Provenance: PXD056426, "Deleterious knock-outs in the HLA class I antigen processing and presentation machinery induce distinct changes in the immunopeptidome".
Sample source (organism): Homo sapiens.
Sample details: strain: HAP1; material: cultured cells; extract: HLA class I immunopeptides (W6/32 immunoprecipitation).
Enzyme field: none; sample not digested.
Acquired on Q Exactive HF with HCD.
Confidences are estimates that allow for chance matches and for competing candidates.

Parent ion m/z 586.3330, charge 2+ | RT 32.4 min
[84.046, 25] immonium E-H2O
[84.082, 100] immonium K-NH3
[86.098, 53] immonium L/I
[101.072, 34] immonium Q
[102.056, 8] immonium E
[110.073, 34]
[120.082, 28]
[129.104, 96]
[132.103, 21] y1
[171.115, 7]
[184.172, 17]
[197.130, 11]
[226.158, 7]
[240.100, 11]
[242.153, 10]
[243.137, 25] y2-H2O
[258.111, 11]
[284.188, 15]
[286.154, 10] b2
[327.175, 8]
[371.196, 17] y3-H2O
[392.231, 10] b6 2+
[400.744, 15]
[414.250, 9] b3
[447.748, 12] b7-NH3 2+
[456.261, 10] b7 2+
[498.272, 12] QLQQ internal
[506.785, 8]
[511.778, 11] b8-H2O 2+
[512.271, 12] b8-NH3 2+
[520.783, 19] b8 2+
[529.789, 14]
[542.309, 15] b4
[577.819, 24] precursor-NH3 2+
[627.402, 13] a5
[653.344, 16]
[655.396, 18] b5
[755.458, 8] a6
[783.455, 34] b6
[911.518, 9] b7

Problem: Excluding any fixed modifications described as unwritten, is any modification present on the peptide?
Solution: No reportable modification.

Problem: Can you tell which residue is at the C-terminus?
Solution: L/I (leucine or isoleucine).

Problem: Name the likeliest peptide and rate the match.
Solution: REKQLQQEL - confident

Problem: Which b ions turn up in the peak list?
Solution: b2, b3, b4, b5, b6, b7 and b8.

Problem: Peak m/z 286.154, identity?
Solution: The peak at m/z 286.154 comes from b2, that is, the first 2 residues (RE), charge 1+.